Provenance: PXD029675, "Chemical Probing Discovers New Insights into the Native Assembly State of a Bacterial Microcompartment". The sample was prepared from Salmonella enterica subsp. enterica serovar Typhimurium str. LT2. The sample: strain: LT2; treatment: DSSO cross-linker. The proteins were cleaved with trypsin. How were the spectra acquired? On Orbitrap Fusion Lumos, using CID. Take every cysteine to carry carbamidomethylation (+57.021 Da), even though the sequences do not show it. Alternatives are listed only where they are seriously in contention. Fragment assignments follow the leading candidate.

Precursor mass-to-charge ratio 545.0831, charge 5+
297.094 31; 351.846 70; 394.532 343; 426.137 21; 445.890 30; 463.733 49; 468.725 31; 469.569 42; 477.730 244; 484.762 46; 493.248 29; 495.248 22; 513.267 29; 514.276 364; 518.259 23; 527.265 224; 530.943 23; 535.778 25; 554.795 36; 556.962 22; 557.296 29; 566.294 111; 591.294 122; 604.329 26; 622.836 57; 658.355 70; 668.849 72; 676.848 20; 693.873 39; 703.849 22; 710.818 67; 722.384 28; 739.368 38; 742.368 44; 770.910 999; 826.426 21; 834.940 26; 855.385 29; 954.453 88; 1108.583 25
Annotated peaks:
mz,ion
484.762,y9++
566.294,y10++
622.836,y11++
658.355,y12++
693.873,y13++
722.384,y14++
770.910,y15++
514.276,y15+++
834.940,y16++
556.962,y16+++
855.385,b8+
954.453,b9+
477.730,b9++
527.265,b10++
591.294,b11++
703.849,b14++
739.368,b15++
826.426,y16-NH3++
468.725,b9-H2O++
518.259,b10-H2O++
557.296,y16+++ iso1
Sequence: TATHELSDVVQPGAALYGLESHLQGK (0.90)
Monoisotopic mass: 2720.3770 Da; Matched intensity: 72%; Cleavages seen: 10 of 25; Order not fixed by the main ion series: T1-D8, G18-K26